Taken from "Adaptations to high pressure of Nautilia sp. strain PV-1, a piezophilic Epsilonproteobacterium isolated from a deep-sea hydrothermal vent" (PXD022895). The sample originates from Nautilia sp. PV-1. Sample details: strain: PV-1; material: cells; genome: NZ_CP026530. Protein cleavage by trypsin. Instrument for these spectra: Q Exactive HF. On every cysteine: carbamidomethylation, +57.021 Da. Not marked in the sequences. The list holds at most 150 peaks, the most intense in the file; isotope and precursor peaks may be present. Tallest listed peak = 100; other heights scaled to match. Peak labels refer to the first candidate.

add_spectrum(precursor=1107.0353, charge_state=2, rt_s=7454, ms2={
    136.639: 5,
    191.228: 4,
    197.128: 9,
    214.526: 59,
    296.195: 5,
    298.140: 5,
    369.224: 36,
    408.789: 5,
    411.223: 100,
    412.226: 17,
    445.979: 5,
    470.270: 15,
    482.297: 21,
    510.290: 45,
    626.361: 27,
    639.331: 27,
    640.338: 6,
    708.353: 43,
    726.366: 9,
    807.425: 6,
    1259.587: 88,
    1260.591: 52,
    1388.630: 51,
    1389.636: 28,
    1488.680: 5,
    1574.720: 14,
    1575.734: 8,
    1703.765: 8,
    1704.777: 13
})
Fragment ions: b2 = 197.128 | b3 = 296.195 | y3 = 369.224 | b4 = 411.223 | b4+i = 412.226 | y4 = 470.270 | a5 = 482.297 | b5 = 510.290 | y6 = 626.361 | b6 = 639.331 | b6+i = 640.338 | b7-H2O = 708.353 | b7 = 726.366 | b8-H2O = 807.425 | y11 = 1259.587 | y11+i = 1260.591 | y12 = 1388.630 | y12+i = 1389.636 | y14 = 1574.720 | y14+i = 1575.734 | y15 = 1703.765 | y15+i = 1704.777
Putative peptide: (+26)-LGVDVESVEPYEEDGVTPPR
Assignment confidence: 90%
Other candidates: none
Precursor mass error: +1.1 ppm | Intensity explained: 88% | Cleavages seen: 11 of 19 | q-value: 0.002 | Source protein: FAD-dependent pyridine nucleotide-disulphide oxidoreductase (NAMH_0806, B9L9A1) | Location: 227-246 | Order taken from the database: L1-G2, P10-D14, G15-V16, P18-R20